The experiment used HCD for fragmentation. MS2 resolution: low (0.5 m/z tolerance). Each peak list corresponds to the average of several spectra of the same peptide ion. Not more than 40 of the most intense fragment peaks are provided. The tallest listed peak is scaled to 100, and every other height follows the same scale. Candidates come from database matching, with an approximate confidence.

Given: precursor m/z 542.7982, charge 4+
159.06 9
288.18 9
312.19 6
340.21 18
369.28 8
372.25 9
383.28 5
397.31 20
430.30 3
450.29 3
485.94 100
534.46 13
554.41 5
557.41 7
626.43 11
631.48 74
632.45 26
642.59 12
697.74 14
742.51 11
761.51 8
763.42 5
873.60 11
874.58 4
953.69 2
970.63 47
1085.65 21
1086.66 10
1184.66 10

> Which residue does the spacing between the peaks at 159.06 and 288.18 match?
Gap: 129.12 | Match: glutamate (E) | Residue mass: 129.04

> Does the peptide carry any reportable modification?
The answer is no.

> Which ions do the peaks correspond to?
159.06 → b2
288.18 → b3
383.28 → b4-H2O
397.31 → y3
430.30 → a5
485.94 → y8++
534.46 → y4
557.41 → b6
626.43 → b7-H2O
631.48 → y5
632.45 → y5 M+1
642.59 → y11++
742.51 → y6-H2O
763.42 → y13++
873.60 → y7
874.58 → y7 M+1
953.69 → y8-NH3
970.63 → y8
1085.65 → y9
1086.66 → y9 M+1
1184.66 → y10

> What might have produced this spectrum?
ASELGVSLQVVDPLEPHHLK
P(correct): 0.99

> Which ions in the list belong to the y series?
y3, y4, y5, y7, y8, y9, y10, y11 and y13.

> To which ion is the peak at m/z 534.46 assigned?
The ion observed at m/z 534.46 is y4. It represents the last 4 residues (HHLK), charge 1+.